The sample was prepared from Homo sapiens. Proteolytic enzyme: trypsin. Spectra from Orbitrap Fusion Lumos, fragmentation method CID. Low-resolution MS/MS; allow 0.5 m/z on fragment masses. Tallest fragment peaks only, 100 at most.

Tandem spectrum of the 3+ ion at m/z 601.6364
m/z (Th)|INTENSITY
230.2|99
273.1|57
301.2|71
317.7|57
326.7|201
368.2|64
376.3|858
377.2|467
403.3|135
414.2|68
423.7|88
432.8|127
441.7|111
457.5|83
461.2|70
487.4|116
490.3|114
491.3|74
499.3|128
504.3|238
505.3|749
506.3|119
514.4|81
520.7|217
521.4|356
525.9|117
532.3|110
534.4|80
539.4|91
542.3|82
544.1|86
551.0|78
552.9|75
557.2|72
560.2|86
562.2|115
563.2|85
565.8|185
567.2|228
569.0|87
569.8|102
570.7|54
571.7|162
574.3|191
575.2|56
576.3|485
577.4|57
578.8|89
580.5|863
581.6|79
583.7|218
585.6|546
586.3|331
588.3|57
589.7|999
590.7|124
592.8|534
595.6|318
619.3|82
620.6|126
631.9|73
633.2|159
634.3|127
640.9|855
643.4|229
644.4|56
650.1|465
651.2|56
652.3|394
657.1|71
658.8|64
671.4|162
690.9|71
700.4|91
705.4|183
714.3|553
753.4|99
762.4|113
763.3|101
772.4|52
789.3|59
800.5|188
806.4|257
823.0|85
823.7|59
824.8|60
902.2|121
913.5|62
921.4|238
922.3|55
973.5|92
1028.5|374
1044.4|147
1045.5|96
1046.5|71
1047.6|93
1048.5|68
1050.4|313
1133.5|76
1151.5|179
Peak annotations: a1 at 273.1, b1 at 301.2, y3 2+ at 326.7, y1 at 376.3, y5 2+ at 441.7, b6 2+ at 461.2, y6 2+ at 499.3, y2 at 505.3, y2 isotope at 506.3, b3 at 514.4, b7 2+ at 525.9, b8-H2O 2+ at 567.2, b8 2+ at 576.3, y7 2+ at 580.5, parent-H2O 3+ at 595.6, b9-H2O 2+ at 640.9, b4 at 643.4, b4 isotope at 644.4, b9 2+ at 650.1, y3 at 652.3, b10-H2O 2+ at 705.4, b10 2+ at 714.3, y4 at 753.4, b5 at 806.4, b6 at 921.4, b6 isotope at 922.3, b7 at 1050.4, b8-H2O at 1133.5, b8 at 1151.5
Candidates, best first:
#1 (tmt)-AVNEYDETM(ox)EK(tmt), probability 0.99
Precursor error: +3.5 ppm
Stretches of unproven order: V2-N3